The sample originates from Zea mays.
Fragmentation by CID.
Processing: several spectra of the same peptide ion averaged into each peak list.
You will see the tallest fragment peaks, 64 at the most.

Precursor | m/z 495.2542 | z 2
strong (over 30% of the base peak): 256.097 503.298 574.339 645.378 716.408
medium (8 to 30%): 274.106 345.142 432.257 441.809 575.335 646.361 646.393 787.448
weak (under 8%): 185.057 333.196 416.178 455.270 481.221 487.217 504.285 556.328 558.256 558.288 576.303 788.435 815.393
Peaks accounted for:
333.196	y3
432.257	y4
503.298	y5
574.339	y6
645.378	y7
716.408	y8
787.448	y9
274.106	b3
345.142	b4
416.178	b5
487.217	b6
558.256	b7
815.393	b10
556.328	y6-H2O
185.057	b2-H2O
256.097	b3-H2O
575.335	y6+i
Rank 1: DSAAAAAVSAR [very high, 99%]
Modified residues: none; Elemental formula: C39H68N14O16; Calculated mass: 988.4938 Da; Intensity explained: 88%; Cleavages seen: 8 of 10